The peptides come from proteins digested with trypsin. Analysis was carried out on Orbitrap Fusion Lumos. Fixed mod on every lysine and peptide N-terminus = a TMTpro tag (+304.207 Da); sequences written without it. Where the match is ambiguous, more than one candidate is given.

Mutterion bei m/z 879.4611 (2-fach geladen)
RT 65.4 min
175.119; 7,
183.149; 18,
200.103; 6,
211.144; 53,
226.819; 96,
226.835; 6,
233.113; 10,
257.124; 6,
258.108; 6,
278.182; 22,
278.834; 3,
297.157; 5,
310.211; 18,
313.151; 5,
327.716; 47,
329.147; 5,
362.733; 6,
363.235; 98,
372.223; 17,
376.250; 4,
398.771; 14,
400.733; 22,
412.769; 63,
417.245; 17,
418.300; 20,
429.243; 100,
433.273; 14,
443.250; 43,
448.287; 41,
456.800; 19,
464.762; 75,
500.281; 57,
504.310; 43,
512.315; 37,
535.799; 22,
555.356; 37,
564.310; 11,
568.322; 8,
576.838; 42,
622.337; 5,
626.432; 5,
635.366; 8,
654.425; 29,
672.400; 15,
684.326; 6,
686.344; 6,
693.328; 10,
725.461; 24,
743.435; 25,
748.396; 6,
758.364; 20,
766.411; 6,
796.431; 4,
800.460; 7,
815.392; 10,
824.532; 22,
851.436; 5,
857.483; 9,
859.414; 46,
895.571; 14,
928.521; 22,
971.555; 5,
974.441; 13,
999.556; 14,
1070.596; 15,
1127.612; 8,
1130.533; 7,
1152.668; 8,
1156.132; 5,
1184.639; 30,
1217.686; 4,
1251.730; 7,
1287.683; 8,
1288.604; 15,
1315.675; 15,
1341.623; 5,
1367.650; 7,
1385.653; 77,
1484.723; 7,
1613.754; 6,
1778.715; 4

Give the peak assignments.
233.113 y2, 433.273 b2, 443.250 y4, 504.310 b3, 672.400 b5, 743.435 b6, 800.460 b7, 857.483 b8, 928.521 b9, 971.555 a10, 999.556 b10, 1070.596 b11, 1127.612 b12, 1184.639 b13, 1287.683 a14, 1315.675 b14

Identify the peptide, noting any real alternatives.
GAAPAAGGAAAGGMPLVD
Est. probability: 0.99
Could also be: none in contention

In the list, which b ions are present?
b2, b3, b5, b6, b7, b8, b9, b10, b11, b12, b13 and b14.

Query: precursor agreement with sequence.
By calculation the m/z is 879.4624, which means an error of -1.5 ppm.